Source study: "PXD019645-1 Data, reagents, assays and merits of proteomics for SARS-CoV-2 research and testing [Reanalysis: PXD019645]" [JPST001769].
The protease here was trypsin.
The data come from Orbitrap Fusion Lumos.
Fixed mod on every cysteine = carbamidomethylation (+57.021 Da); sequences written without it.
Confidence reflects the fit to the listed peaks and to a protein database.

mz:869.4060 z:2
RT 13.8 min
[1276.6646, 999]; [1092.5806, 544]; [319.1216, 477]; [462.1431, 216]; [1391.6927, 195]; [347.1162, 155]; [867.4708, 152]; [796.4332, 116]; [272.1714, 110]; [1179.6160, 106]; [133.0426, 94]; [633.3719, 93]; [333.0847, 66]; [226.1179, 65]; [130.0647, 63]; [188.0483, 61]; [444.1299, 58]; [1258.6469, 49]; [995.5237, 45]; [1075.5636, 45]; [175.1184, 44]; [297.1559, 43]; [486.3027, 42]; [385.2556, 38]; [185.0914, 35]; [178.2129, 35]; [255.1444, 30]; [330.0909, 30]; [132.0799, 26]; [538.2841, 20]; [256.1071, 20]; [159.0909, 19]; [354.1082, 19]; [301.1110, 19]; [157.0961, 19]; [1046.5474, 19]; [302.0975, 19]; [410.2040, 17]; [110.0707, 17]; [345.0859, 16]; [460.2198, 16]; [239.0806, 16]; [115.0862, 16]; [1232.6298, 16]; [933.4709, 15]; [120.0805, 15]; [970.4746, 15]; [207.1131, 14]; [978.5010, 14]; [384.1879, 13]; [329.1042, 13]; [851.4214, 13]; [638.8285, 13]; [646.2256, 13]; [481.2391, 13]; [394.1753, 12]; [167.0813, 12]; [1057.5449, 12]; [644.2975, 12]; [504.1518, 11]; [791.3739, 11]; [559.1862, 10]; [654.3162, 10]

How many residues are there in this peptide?
It has 14 residues.

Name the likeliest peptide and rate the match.
CWDPSPQAYFTLPR
Confidence: 0.99

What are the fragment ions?
120.0805 → imm(F)
133.0426 → a1
157.0961 → internal PS-CO
159.0909 → imm(W)
167.0813 → internal PS-H2O
175.1184 → y1
185.0914 → internal PS
226.1179 → internal PQ
255.1444 → y2-NH3
272.1714 → y2
297.1559 → internal PQA
319.1216 → a2
329.1042 → b2-H2O
347.1162 → b2
384.1879 → internal SPQA
385.2556 → y3
410.2040 → internal PSPQ
444.1299 → b3-H2O
460.2198 → internal PQAY
462.1431 → b3
481.2391 → internal PSPQA
486.3027 → y4
538.2841 → y9-NH3++
633.3719 → y5
644.2975 → internal PSPQAY
646.2256 → b5
796.4332 → y6
867.4708 → y7
978.5010 → y8-NH3
995.5237 → y8
1075.5636 → y9-NH3
1092.5806 → y9
1179.6160 → y10
1258.6469 → y11-H2O
1276.6646 → y11
1391.6927 → y12

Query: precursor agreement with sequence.
The calculated m/z equals 869.4063; accordingly, the error equals -0.4 ppm.

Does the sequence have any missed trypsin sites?
The peptide contains none.

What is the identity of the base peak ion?
Identity of m/z 1276.6646: y11 - the last 11 residues (PSPQAYFTLPR), charge 1+.